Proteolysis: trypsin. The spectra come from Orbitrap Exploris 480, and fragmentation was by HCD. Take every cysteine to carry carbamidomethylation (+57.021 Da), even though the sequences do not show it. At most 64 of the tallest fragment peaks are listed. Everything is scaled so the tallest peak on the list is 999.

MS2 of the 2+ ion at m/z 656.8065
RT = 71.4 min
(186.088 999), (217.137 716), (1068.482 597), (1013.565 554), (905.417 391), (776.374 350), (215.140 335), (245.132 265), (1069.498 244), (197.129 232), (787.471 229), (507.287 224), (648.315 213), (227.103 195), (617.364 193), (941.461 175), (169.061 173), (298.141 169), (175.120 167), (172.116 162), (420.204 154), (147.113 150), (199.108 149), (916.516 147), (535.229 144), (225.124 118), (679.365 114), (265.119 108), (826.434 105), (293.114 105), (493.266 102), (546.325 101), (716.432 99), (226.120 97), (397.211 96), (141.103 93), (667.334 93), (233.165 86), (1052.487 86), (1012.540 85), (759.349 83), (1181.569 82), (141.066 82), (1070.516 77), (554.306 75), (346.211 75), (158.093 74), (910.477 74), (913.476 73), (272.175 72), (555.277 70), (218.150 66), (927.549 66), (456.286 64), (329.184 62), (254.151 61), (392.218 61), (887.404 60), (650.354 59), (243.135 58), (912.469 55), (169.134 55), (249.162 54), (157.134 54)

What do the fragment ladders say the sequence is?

The neutral mass of the precursor (m/z 656.8065, 2+) is 1311.598 Da.

y series, read from the C-terminus, beginning at water plus a proton (19.018):
y1 175.120: +156.102 = R
y3 420.204: +245.084 = a gap consistent with M + N
y4 535.229: +115.025 = D
y5 648.315: +113.086 = L/I
y6 776.374: +128.059 = Q
y7 905.417: +129.043 = E
y8 1068.482: +163.065 = Y
y9 1181.569: +113.087 = L/I
From the final y ion to the full peptide (MH+): 131.04 = M

The steps fix MLYEQLD[gap 245.084]R, where a mass stands for residues that they leave open. L is written for L/I.

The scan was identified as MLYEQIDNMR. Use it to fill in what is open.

Gap 245.084 -> NM (245.083)
Peptide mass: 1311.595 Da (calculated).

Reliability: confident
Fragment ions: a2 (217.137), y8 (1068.482), y7 (905.417), y6 (776.374), b2 (245.132), y5 (648.315), y1 (175.120), y3 (420.204), y4 (535.229), y6-NH3 (759.349), y9 (1181.569), y1-NH3 (158.093), y7-H2O (887.404)
Probably co-isolated: ANIPEAVASIQAK (2+, m/z 656.37): y1 (147.113), b2 (186.088), y2 (218.150), y3 (346.211), y5 (546.325), y6 (617.364), y7 (716.432), y8 (787.471), y9 (916.516), y10 (1013.565)